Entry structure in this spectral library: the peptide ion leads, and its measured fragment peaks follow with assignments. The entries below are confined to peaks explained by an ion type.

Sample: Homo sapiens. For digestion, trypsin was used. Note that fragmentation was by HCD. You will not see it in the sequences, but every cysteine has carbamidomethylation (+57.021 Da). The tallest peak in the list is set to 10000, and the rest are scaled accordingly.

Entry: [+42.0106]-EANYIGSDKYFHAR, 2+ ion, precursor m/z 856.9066
136.076 (914) imm Y
144.066 (572) a1
175.120 (858) y1
215.103 (880) a2
225.088 (1012) b2-H2O
243.098 (1421) b2
246.157 (706) y2
250.119 (665) int. NY-CO
278.114 (343) int. NY
329.147 (248) a3
339.131 (1289) b3-H2O
357.142 (6289) b3
383.217 (820) y3
492.212 (860) a4
502.196 (464) b4-H2O
520.206 (1432) b4
530.286 (996) y4
540.767 (756) y9²⁺
597.308 (861) y10²⁺
678.841 (1157) y11²⁺
693.350 (1056) y5
727.348 (213) y12-NH3²⁺
735.861 (458) y12²⁺
771.379 (412) y13²⁺
821.446 (1268) y6
847.901 (1709) precursor-H2O²⁺
936.464 (580) y7
1023.503 (1277) y8
1062.513 (429) y9-H2O
1063.505 (573) y9-NH3
1080.525 (10000) y9
1193.609 (4683) y10
1356.671 (1490) y11
1453.702 (191) y12-NH3
1470.716 (1052) y12
Assignment confidence: confident, 99%

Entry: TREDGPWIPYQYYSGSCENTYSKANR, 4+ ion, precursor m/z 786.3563
136.076 (2820) imm Y
200.139 (3030) int. KA
233.128 (2522) int. PY-CO
261.124 (1937) int. PY
265.118 (760) int. TY
292.129 (649) int. YQ
360.199 (784) y3
389.182 (3477) int. PYQ
421.692 (1021) b7²⁺
478.236 (732) b8²⁺
502.225 (1277) b4
552.243 (850) int. PYQY
559.241 (660) b5
575.328 (943) y5
693.804 (1344) y12²⁺
729.986 (3032) y18³⁺
737.322 (3096) y13²⁺
814.381 (989) a7
818.852 (3494) y14²⁺
842.379 (7222) b7
900.386 (3403) y15²⁺
927.467 (3486) a8
953.486 (871) y8
955.463 (10000) b8
964.410 (1946) y16²⁺
1045.948 (1310) y17²⁺
1085.968 (872) y18-NH3²⁺
1086.454 (807) b18-H2O²⁺
1094.476 (6729) y18²⁺
1473.630 (866) y13
Assignment confidence: confident, 99%